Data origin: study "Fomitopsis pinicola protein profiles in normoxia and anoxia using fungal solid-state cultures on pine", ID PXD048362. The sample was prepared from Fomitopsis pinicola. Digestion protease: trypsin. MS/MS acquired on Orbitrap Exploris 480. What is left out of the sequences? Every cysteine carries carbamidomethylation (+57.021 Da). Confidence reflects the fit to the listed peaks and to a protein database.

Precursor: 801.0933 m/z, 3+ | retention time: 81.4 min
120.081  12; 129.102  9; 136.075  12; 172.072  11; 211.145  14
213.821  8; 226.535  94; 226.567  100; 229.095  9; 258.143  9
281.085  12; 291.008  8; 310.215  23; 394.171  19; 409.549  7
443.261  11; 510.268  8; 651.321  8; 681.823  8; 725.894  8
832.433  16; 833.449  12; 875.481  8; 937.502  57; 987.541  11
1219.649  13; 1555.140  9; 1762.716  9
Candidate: GNGSIVPLVMDVTDKESIIASQK
Confidence: high, 90%
Next best: nothing close
Modified residues: none | Molecular formula: C103H177N27O36S | Error: +0.4 ppm | Backbone bonds with an ion: 6 of 22 | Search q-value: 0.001 | Neutral mass: 2400.258 Da
Peak assignments:
120.081  12 <unassigned>; 129.102  9 <y1-H2O>; 136.075  12 <unassigned>; 172.072  11 <b2>; 211.145  14 <unassigned>
213.821  8 <unassigned>; 226.535  94 <unassigned>; 226.567  100 <unassigned>; 229.095  9 <b3>; 258.143  9 <y2-NH3>
281.085  12 <unassigned>; 291.008  8 <unassigned>; 310.215  23 <int. IVP>; 394.171  19 <unassigned>; 409.549  7 <unassigned>
443.261  11 <unassigned>; 510.268  8 <b6-H2O>; 651.321  8 <unassigned>; 681.823  8 <unassigned>; 725.894  8 <unassigned>
832.433  16 <y15++>; 833.449  12 <unassigned>; 875.481  8 <y8>; 937.502  57 <y17++>; 987.541  11 <unassigned>
1219.649  13 <y11>; 1555.140  9 <unassigned>; 1762.716  9 <unassigned>